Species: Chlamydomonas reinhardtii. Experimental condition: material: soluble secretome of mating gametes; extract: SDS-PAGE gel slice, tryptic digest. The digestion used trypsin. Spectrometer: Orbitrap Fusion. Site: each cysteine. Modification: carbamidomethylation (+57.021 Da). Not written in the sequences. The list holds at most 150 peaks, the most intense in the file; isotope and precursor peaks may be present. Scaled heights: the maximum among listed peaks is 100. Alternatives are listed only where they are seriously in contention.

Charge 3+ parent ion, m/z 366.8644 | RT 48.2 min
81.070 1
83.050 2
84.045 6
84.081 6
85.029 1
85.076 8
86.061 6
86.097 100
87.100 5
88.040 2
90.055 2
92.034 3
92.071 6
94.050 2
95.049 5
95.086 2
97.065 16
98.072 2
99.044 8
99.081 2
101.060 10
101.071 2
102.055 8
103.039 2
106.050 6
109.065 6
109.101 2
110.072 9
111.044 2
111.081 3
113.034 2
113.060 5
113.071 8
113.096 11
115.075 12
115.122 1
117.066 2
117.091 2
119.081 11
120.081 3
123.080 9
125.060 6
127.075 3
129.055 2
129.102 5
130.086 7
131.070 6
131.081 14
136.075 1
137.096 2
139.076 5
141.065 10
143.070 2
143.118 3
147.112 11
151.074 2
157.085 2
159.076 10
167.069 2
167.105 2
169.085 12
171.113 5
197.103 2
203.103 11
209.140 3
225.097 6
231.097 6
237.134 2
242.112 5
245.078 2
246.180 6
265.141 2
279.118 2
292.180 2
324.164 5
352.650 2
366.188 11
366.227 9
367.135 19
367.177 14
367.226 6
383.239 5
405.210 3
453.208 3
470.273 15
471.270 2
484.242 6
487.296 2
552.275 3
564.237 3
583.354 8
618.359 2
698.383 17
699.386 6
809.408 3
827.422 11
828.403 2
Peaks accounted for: y1 = 147.112, y2 = 246.180, y3 = 383.239, y4 = 470.273, y5 = 583.354, y5²⁺ = 292.180, y6 = 698.383, y7 = 827.422, b2 = 171.113, y1-H2O = 129.102, y1-NH3 = 130.086, y7-H2O = 809.408, y7-H2O²⁺ = 405.210, y9-H2O²⁺ = 484.242, a2 = 143.118, int. SHV = 324.164, int. DLSH = 453.208, imm(E-H2O) = 84.045, imm(K-NH3) = 84.081, imm(L/I) = 86.097, imm(D) = 88.040, imm(E) = 102.055, imm(H) = 110.072, imm(L/I) M+1 = 87.100, y6 M+1 = 699.386
What it could be:
  LGTEDLSHVK	0.99
PTMs: none
Elemental formula: C47H79N13O17
Calculated monoisotopic mass: 1097.5717 Da
Error: -0.3 ppm
Explained intensity: 42%
Backbone bonds with an ion: 8 of 9
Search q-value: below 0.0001
From protein: Importin N-terminal domain-containing protein (CHLRE_16g685901v5, A0A2K3CUQ9)
Precursor neutral mass: 1097.571 Da
Stretches of unproven order: L1-G2